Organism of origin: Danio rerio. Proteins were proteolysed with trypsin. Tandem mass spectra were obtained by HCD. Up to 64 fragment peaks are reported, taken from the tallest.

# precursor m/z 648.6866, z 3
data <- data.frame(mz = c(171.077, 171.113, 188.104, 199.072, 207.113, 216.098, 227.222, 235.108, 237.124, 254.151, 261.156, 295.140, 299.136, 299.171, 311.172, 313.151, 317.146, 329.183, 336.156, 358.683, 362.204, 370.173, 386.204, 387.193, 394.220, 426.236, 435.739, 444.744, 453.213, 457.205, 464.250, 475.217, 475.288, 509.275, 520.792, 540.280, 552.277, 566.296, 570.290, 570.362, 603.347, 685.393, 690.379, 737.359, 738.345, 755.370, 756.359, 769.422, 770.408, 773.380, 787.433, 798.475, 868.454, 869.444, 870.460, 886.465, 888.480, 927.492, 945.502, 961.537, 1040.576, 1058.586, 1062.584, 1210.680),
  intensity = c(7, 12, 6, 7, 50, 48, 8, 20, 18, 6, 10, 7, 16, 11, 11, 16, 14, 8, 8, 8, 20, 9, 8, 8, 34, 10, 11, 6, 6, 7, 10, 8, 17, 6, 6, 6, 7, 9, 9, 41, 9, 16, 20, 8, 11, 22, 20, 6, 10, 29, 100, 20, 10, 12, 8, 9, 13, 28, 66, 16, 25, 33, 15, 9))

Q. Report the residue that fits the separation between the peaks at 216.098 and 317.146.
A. The difference is 101.048, which corresponds to threonine (T), residue mass 101.048.

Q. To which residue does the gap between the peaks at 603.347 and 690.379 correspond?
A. Difference 87.032, in line with serine (S) (residue mass 87.032).

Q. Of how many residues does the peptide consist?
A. The peptide has 19 residues.

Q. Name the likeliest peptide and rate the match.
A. {"TNTASLQGILGTPSQLTNK": "99%"}

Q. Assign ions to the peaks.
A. 261.16: y(2); 362.20: y(3); 475.29: y(4); 603.35: y(5); 690.38: y(6); 787.43: y(7); 394.22: y(7)²⁺; 888.48: y(8); 444.74: y(8)²⁺; 945.50: y(9); 1058.59: y(10); 216.10: b(2); 317.15: b(3); 475.22: b(5); 773.38: b(8); 886.47: b(9); 769.42: y(7)-H2O; 770.41: y(7)-NH3; 435.74: y(8)-H2O²⁺; 927.49: y(9)-H2O; 464.25: y(9)-H2O²⁺; 1040.58: y(10)-H2O; 520.79: y(10)-H2O²⁺; 1210.68: y(12)-H2O; 199.07: b(2)-NH3; 299.14: b(3)-H2O; 370.17: b(4)-H2O; 457.21: b(5)-H2O; 570.29: b(6)-H2O; 755.37: b(8)-H2O; 756.36: b(8)-NH3; 868.45: b(9)-H2O; 869.44: b(9)-NH3; 188.10: a(2); 171.11: int. GI; 295.14: int. PSQ-H2O; 299.17: int. LQG; 311.17: int. SLQ-H2O; 313.15: int. PSQ; 329.18: int. SLQ; 386.20: int. SLQG; 426.24: int. PSQL
Apparently also in the isolation window: SFTYIDPNVLK (2+), giving 235.11: b(2); 336.16: b(3); 570.36: y(5); 685.39: y(6); 798.48: y(7); 961.54: y(8); 1062.58: y(9)